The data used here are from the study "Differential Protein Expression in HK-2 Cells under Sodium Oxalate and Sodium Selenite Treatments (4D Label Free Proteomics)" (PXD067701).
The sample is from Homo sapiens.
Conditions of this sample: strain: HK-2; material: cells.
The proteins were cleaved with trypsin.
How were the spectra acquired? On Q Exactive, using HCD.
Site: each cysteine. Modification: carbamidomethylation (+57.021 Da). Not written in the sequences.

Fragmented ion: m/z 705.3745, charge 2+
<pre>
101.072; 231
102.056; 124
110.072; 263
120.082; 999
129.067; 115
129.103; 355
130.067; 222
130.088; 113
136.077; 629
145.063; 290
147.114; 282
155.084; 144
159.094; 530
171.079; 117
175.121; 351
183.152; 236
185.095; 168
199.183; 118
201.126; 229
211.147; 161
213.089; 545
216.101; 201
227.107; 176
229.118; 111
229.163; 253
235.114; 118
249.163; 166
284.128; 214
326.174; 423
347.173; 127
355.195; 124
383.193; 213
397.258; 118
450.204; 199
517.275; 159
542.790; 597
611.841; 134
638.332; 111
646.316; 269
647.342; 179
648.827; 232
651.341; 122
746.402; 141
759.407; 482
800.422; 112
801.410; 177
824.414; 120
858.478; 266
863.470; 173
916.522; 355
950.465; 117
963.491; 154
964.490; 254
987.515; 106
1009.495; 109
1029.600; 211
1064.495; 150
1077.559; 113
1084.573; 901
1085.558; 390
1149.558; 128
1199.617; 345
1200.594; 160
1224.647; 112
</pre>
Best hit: LPDPEVLEAVGDR (99%)
Mods: none
Molecular formula: C61H100N16O22
Precursor error: +10.4 ppm
Species: Homo sapiens
What each peak is: 1084.573 is y10, 542.790 is y10(2+), 759.407 is y7, 326.174 is b3, 175.121 is y1, 1199.617 is y11, 646.316 is y6, 858.478 is y8, 964.490 is b9, 183.152 is a2, 648.827 is y12(2+), 211.147 is b2, 517.275 is y5, 746.402 is b7-H2O, 347.173 is y3, 102.056 is immonium E, 651.341 is b6, 987.515 is y9